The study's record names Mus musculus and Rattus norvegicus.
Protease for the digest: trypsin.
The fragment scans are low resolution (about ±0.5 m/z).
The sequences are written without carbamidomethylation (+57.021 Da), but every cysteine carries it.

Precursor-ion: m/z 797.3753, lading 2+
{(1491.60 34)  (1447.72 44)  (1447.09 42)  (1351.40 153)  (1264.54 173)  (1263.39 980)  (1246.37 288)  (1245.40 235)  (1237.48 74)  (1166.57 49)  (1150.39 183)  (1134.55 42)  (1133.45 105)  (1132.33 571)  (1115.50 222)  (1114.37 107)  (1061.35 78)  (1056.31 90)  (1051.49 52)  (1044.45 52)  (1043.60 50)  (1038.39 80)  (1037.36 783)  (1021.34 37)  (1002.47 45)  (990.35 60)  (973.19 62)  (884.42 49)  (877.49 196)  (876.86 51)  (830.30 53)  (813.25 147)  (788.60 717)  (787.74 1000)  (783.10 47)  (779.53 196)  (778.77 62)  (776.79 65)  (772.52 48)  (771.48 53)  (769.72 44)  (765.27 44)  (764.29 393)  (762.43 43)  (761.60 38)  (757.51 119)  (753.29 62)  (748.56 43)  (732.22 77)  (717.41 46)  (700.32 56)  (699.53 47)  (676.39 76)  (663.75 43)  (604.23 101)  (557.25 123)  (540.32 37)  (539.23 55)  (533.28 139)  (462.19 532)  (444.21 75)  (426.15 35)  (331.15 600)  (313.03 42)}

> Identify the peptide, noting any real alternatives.
IENSLCICAAMPSK
Confidence in the match: 99%
Alternatives: none in contention

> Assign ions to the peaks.
y3 331.15 | y4 462.19 | y5 533.28 | y6 604.23 | y7 764.29 | y8 877.49 | y9 1037.36 | y10 1150.39 | y11 1237.48 | y12 1351.40 | y12²⁺ 676.39 | b5 557.25 | b6 717.41 | b7 830.30 | b8 990.35 | b9 1061.35 | b10 1132.33 | b11 1263.39 | b13 1447.72 | y3-H2O 313.03 | b4-H2O 426.15 | b5-H2O 539.23 | b6-NH3 700.32 | b7-NH3 813.25 | b9-H2O 1043.60 | b9-NH3 1044.45 | b10-H2O 1114.37 | b10-NH3 1115.50 | b11-H2O 1245.40 | b11-NH3 1246.37 | y7 isotope 765.27 | y9 isotope 1038.39 | b10 isotope 1133.45 | b11 isotope 1264.54

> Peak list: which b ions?
b5, b6, b7, b8, b9, b10, b11 and b13.

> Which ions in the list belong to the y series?
y3, y4, y5, y6, y7, y8, y9, y10, y11 and y12.